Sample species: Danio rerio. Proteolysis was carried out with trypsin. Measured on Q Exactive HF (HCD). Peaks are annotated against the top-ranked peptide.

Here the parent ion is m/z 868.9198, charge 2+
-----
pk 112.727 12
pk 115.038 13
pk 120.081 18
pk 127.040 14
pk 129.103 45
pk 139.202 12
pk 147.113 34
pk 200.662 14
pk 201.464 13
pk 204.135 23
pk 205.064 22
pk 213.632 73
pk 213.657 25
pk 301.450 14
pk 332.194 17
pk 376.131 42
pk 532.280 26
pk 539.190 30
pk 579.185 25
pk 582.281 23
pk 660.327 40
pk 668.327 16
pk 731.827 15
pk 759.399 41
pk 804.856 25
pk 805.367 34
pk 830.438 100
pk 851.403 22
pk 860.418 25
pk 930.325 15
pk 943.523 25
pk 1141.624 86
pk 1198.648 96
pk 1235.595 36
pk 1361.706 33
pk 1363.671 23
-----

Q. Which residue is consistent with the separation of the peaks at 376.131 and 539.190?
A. Delta = 163.059; match: tyrosine (Y) (residue mass 163.063).

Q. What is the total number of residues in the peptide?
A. 17 residues in total.

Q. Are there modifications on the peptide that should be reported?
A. Yes. The peptide carries the following: oxidation on M1.

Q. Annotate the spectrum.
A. y1 +K at 147.113, y5 at 532.280, y6 +Q at 660.327, y7 +V at 759.399, y8 +A at 830.438, y9 +I at 943.523, y11 +PT at 1141.624, y12 +G at 1198.648, y13 +Y at 1361.706, b2 +M[+15.9949]G at 205.064, b4 +GN at 376.131, b5 +Y at 539.190, y1-H2O at 129.103, b6-NH3 at 579.185, p-NH3^2 at 860.418

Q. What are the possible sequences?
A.
#1 M[+15.9949]GGNYGPTIAVQNEAAK - very strong